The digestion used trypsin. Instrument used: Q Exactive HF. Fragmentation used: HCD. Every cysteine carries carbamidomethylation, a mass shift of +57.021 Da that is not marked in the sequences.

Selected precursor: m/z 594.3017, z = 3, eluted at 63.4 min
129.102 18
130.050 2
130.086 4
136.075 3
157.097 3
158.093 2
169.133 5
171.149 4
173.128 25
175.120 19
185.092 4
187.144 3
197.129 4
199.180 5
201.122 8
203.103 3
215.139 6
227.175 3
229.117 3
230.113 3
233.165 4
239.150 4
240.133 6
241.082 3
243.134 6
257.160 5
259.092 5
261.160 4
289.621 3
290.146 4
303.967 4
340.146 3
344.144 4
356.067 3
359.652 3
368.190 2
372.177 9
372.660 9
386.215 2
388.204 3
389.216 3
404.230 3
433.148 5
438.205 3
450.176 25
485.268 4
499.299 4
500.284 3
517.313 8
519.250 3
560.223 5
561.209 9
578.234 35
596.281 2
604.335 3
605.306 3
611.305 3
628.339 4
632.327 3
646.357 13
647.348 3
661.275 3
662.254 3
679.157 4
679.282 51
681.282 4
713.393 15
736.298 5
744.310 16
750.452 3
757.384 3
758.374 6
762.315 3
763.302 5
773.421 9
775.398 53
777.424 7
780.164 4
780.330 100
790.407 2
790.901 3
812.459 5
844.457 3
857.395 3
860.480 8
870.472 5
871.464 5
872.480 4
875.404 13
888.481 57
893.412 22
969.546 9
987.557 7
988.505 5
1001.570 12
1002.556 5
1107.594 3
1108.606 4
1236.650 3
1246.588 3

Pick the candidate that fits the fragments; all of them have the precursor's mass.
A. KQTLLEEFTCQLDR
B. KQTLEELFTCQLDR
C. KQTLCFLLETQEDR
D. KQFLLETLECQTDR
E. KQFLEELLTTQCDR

E - KQFLEELLTTQCDR. The number of matched b and y ions is 3 for A, 3 for B, 3 for C, 9 for D and 17 for E.

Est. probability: 0.99
Peak annotations: 175.120 is y1 +R | 290.146 is y2 +D | 450.176 is y3 +C | 578.234 is y4 +Q | 289.621 is y4²⁺ | 679.282 is y5 +T | 340.146 is y5²⁺ | 780.330 is y6 +T | 893.412 is y7 +L | 257.160 is b2 +KQ | 404.230 is b3 +F | 517.313 is b4 +L | 646.357 is b5 +E | 775.398 is b6 +E | 388.204 is b6²⁺ | 888.481 is b7 +L | 1001.570 is b8 +L | 158.093 is y1-NH3 | 433.148 is y3-NH3 | 560.223 is y4-H2O | 561.209 is y4-NH3 | 661.275 is y5-H2O | 662.254 is y5-NH3 | 762.315 is y6-H2O | 763.302 is y6-NH3 | 875.404 is y7-H2O | 438.205 is y7-H2O²⁺ | 239.150 is b2-H2O | 240.133 is b2-NH3 | 386.215 is b3-H2O | 499.299 is b4-H2O | 500.284 is b4-NH3 | 628.339 is b5-H2O | 757.384 is b6-H2O | 758.374 is b6-NH3 | 870.472 is b7-H2O | 871.464 is b7-NH3 | 185.092 is internal-TT-H2O | 187.144 is internal-LT-CO | 197.129 is internal-LT-H2O | 199.180 is internal-LL-CO | 203.103 is internal-TT | 215.139 is internal-LT | 227.175 is internal-LL | 230.113 is internal-TQ | 233.165 is internal-FL-CO | 241.082 is internal-EE-H2O | 243.134 is internal-LE | 259.092 is internal-EE | 261.160 is internal-FL | 372.177 is internal-LEE | 389.216 is internal-QFL